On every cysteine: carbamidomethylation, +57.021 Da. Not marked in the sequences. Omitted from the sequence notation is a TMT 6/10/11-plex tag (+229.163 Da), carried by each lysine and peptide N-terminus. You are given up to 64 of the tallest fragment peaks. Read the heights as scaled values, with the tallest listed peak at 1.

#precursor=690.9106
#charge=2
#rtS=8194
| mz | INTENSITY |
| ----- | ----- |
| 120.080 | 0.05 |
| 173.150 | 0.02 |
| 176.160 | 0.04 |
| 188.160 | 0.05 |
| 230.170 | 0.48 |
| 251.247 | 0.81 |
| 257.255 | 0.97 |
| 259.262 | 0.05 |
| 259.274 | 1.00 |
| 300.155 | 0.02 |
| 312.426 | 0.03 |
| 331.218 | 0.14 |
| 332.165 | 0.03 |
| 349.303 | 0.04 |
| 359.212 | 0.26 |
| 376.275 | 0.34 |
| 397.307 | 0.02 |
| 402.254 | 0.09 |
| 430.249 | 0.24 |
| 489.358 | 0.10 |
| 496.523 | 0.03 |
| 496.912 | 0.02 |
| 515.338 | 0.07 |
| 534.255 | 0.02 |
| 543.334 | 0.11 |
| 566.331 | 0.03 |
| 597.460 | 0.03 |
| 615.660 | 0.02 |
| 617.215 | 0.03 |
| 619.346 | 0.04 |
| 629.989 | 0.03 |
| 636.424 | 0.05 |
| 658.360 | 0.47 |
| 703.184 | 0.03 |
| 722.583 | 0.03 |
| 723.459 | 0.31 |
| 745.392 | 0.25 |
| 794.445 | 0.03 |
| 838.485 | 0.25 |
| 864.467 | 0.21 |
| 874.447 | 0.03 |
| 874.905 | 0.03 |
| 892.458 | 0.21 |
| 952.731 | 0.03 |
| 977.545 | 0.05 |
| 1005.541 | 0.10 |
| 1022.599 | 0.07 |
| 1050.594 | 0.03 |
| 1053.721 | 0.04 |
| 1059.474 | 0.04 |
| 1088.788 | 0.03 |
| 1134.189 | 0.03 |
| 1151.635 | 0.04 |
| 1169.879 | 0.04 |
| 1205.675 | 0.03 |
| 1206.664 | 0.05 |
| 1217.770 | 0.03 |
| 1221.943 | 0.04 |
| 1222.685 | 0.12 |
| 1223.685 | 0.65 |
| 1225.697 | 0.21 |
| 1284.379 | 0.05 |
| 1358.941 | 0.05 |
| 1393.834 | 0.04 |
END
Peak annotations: 376.275 -> y1 +K, 489.358 -> y2 +I, 636.424 -> y3 +F, 723.459 -> y4 +S, 838.485 -> y5 +D, 1022.599 -> y7 +AI, 359.212 -> b1 +E, 430.249 -> b2 +A, 543.334 -> b3 +I, 658.360 -> b4 +D, 745.392 -> b5 +S, 892.458 -> b6 +F, 1005.541 -> b7 +I, 874.447 -> b6-H2O, 331.218 -> a1, 402.254 -> a2, 515.338 -> a3, 864.467 -> a6, 977.545 -> a7, 300.155 -> internal AID, 120.080 -> imm. F, 230.170 -> whole tag
Peptide candidates:
1) EAIDSFIK (prob. 99%)
Modified residues: only the fixed ones | Formula: C58[13C]8H107N11[15N]2O18 | Error: +0.0 ppm | Explained intensity: 44% | Bonds covered: 7 of 7 | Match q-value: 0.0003 | Taxon: Mytilus galloprovincialis | Measured neutral mass: 1379.807 Da

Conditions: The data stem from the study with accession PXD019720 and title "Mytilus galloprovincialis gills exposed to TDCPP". Derived from Mytilus galloprovincialis. Sample details: run type: fraction series; material: gills; mixed conditions: control, solvent control (acetone) and TDCPP 10 µg/L at 7 and 28 days; extract: high pH reversed-phase peptide fraction; fraction: fraction 4. The protease used was trypsin. The instrument used was LTQ Orbitrap Elite.